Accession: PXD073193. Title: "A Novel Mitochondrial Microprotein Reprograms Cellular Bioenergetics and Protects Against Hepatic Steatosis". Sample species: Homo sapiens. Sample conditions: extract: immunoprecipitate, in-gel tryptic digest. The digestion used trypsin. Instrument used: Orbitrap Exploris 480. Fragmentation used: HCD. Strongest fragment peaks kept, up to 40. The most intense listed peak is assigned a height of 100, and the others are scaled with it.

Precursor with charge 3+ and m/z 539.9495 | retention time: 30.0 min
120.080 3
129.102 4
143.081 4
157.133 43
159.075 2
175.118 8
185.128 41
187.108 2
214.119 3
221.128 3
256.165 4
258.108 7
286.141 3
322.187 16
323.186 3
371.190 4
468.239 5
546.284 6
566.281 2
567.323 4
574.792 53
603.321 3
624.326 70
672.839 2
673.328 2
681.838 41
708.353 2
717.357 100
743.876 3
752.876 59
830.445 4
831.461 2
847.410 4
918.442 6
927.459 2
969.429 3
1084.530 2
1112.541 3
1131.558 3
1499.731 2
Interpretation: LAADVGK[+27.9949]AGAEREFR
Conf.: fairly high
Mods: formylation on K7
Elemental formula: C69H112N22O23
Theoretical neutral mass: 1616.8271 Da
Error: -0.2 ppm
Matched intensity: 92%
Bond coverage: 9 of 14
From protein: ADP/ATP translocase 2 (SLC25A5, P05141)
Position in protein: 141-155
Organism: Homo sapiens
Observed mass: 1616.827 Da
Residues whose order the peaks leave open: A8-E13
Explained peaks: y13++ = 717.357, y11++ = 624.326, y14++ = 752.876, y10++ = 574.792, a2 = 157.133, y12++ = 681.838, b2 = 185.128, y2 = 322.187, y1 = 175.118, int(AAD) = 258.108, y8-NH3 = 918.442, y9++ = 546.284, y8++ = 468.239, b3 = 256.165, y7-NH3 = 847.410, int(AA) = 143.081, b4 = 371.190, y10-NH3 = 1131.558, immonium F = 120.080, y14-H2O++ = 743.876, int(GK[+27.9949]) = 214.119, y13-H2O++ = 708.353, y12-NH3++ = 673.328, y10-NH3++ = 566.281, y12-H2O++ = 672.839